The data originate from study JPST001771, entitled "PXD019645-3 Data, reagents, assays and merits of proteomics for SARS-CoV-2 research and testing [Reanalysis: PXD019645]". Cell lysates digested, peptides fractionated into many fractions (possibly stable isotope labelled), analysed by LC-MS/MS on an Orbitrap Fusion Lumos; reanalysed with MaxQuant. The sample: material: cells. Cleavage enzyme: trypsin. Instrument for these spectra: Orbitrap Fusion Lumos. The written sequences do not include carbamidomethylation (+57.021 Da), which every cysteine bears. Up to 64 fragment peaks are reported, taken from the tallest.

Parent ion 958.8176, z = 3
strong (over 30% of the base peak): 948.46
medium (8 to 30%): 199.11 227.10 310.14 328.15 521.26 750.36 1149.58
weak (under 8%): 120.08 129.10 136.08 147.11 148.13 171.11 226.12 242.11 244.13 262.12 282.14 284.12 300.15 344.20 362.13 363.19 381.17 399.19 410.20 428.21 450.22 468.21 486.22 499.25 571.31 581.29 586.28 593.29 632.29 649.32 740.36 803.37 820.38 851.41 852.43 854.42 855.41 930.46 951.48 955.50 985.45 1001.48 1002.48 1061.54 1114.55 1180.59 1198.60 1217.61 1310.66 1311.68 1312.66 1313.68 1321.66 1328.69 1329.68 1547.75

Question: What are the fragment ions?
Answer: y1 = 147.11, y3 = 363.19, y4 = 450.22, y5 = 521.26, y6 = 649.32, y7 = 750.36, y8 = 851.41, y9 = 948.46, y10 = 1061.54, b2 = 244.13, b5 = 593.29, b6 = 740.36, b8 = 1001.48, b9 = 1114.55, b11 = 1328.69, y1-H2O = 129.10, y6-NH3 = 632.29, y9-H2O = 930.46, b2-H2O = 226.12, b2-NH3 = 227.10, b11-NH3 = 1311.68, int PT-CO = 171.11, int PT = 199.11, int FN = 262.12, int PET-H2O = 310.14, int PET = 328.15, int PETA = 399.19, int PTTQ = 428.21, int PETAS = 486.22, int PTTQA = 499.25, int PTTQAS = 586.28, immonium F = 120.08, immonium Y = 136.08

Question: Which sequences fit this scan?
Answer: DKYSVFNFLTLPETASLPTTQASSEK (0.99)

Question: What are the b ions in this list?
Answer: b2, b5, b6, b8, b9 and b11.

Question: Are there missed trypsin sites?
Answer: 1 missed: after K2.

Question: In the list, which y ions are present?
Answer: y1, y3, y4, y5, y6, y7, y8, y9 and y10.

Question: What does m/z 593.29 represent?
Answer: Identity of m/z 593.29: b5 - the first 5 residues (DKYSV), charge 1+.